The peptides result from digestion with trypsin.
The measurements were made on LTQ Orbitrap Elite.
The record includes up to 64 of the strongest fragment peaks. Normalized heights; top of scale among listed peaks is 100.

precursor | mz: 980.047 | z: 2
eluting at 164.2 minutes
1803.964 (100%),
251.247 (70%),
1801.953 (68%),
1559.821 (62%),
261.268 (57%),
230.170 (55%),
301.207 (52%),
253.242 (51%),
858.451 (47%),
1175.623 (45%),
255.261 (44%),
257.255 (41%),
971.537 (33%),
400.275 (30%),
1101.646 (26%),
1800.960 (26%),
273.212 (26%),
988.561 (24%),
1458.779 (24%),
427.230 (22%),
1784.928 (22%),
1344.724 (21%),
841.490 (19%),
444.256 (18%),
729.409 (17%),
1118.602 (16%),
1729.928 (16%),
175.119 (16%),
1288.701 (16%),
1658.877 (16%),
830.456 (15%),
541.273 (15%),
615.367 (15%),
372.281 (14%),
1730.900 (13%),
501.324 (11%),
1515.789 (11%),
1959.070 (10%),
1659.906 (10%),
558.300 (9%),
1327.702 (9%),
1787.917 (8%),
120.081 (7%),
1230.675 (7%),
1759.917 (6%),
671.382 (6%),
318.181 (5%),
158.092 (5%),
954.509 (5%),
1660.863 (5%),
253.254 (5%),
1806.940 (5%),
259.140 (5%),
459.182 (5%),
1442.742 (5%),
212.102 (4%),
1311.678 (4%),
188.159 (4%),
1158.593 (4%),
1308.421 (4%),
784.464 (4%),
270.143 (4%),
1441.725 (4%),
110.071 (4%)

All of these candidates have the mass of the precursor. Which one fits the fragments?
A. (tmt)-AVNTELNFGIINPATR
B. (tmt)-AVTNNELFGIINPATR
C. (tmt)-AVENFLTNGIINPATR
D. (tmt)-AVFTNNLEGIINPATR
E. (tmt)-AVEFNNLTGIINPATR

Select B ((tmt)-AVTNNELFGIINPATR).

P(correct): 0.99
Matched peaks:
1559.821,y14
230.170,tag ion
301.207,b1
858.451,b6
1175.623,b9
971.537,b7
400.275,b2
1101.646,y10
273.212,a1
988.561,y9
1458.779,y13
427.230,y4-NH3
1344.724,y12
841.490,y8
444.256,y4
729.409,b5
1118.602,b8
175.119,y1
1288.701,b10
1658.877,y15
830.456,a6
541.273,y5-NH3
615.367,b4
372.281,a2
501.324,b3
558.300,y5
1327.702,y12-NH3
120.081,immonium F
1230.675,y11
671.382,y6
318.181,int LFG
158.092,y1-NH3
954.509,b7-NH3
259.140,y2-NH3
459.182,int TNNE
212.102,int NP
1158.593,b9-NH3
784.464,y7
270.143,int PAT